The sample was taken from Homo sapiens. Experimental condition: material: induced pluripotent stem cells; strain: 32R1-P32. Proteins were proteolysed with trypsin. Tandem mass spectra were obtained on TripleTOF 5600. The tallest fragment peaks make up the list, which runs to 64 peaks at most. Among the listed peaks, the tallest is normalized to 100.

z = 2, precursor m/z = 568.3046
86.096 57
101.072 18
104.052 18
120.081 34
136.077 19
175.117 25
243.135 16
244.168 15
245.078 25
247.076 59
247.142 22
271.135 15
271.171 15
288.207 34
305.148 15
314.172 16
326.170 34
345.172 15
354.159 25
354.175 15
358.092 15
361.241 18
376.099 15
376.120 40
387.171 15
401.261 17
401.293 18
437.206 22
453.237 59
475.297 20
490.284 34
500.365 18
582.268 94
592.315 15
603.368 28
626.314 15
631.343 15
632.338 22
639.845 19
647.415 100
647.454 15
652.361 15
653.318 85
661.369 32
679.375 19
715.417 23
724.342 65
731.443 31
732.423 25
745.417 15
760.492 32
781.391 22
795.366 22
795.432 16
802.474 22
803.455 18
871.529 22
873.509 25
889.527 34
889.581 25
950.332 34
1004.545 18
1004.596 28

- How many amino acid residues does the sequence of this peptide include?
  The peptide has 9 residues.

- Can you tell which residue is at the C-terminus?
  That is arginine (R).

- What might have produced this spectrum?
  {"MDELFVLIR": 0.99}

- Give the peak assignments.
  {"y1": 175.117, "y2": 288.207, "y3": 401.293, "y4": 500.365, "y5": 647.415, "y8": 1004.596, "b2": 247.076, "b3": 376.120, "y7-H2O": 871.529, "Imm-L/I": 86.096, "Imm-M": 104.052, "Imm-F": 120.081}